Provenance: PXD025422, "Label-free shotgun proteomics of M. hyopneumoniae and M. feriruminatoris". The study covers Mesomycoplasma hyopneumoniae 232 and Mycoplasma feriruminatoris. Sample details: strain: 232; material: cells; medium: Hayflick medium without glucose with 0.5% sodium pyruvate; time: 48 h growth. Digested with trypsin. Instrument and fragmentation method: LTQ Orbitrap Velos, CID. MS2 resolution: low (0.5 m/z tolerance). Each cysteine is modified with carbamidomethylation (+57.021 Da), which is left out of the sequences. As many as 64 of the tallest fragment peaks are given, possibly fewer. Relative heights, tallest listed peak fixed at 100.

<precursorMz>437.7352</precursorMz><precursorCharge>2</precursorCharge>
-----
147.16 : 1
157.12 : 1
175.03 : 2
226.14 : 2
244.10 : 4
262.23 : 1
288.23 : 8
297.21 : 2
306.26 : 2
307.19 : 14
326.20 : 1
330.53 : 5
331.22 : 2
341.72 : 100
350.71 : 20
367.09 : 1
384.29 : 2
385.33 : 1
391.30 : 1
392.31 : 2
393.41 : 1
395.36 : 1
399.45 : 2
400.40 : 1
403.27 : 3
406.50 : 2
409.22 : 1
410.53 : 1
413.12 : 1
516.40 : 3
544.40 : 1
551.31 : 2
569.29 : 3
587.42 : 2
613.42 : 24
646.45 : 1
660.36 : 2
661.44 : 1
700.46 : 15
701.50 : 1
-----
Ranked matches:
1. SSSPIDLR, probability 99%
Mods: none
Molecular formula: C36H63N11O14
Precursor error: +0.3 ppm
Bond coverage: 5 of 7
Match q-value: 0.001
Protein: Pyrimidine-nucleoside phosphorylase (deoA, Q601A4)
Taxon: Mesomycoplasma hyopneumoniae
Measured neutral mass: 873.456 Da
Cleavage: one end was not made by the enzyme
Residues whose order the peaks leave open: L7-R8
Ion assignments: 244.10: b3-H2O, 288.23: y2, 307.19: y5++, 341.72: y6-H2O++, 350.71: y6++, 403.27: y3, 516.40: y4, 569.29: b6-H2O, 613.42: y5, 700.46: y6, 701.50: y6 isotope